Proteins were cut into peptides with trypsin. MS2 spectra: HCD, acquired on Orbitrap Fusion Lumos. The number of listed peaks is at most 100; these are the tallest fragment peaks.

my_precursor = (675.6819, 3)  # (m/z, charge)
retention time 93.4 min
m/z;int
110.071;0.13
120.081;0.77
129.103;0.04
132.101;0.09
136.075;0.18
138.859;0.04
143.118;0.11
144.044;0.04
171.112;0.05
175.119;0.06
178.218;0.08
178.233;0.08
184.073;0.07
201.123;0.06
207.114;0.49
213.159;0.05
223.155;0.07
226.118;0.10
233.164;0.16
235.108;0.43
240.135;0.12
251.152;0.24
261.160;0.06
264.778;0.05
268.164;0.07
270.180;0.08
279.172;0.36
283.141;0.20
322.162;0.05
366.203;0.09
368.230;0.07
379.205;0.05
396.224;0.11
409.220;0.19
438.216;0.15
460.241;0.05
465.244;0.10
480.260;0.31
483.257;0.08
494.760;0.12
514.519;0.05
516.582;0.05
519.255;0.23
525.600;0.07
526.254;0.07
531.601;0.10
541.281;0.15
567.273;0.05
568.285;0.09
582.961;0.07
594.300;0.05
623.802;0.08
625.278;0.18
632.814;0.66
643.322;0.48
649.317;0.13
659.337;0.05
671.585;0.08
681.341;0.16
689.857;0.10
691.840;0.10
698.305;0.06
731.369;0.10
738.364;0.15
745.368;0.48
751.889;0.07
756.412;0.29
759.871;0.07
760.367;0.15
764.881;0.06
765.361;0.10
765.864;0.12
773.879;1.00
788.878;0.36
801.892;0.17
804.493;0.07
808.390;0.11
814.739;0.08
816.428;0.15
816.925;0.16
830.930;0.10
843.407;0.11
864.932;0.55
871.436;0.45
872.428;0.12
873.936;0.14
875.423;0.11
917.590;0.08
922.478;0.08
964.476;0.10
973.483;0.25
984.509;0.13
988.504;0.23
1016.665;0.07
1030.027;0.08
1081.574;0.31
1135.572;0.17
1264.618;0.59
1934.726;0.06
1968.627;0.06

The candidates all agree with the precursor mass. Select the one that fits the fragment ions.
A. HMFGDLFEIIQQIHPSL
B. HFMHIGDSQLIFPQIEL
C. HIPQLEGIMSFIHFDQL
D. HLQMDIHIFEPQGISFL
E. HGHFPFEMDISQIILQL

It's D: HLQMDIHIFEPQGISFL.

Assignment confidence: very strong, 99%
Peak annotations: [(773.88, "b13^2"), (120.08, "Imm-F"), (632.81, "b10^2"), (1264.62, "b10"), (864.93, "b15-H2O^2"), (207.11, "internal SF-CO"), (745.37, "b12^2"), (235.11, "internal SF"), (279.17, "y2"), (251.15, "b2"), (988.50, "b8"), (283.14, "internal PQG"), (625.28, "b5"), (1135.57, "b9"), (681.34, "b11^2"), (738.36, "b6"), (438.22, "b7^2"), (873.94, "b15^2"), (110.07, "Imm-H"), (765.86, "b13-NH3^2 isotope"), (494.76, "b8^2"), (875.42, "b7"), (396.22, "internal PQGI"), (143.12, "internal GI-CO"), (226.12, "internal PQ"), (765.36, "b13-NH3^2"), (366.20, "y3"), (568.29, "b9^2"), (132.10, "y1"), (483.26, "internal PQGIS"), (623.80, "b10-H2O^2"), (223.16, "a2"), (261.16, "y2-H2O"), (764.88, "b13-H2O^2"), (201.12, "internal IS"), (171.11, "internal GI"), (379.21, "b3")]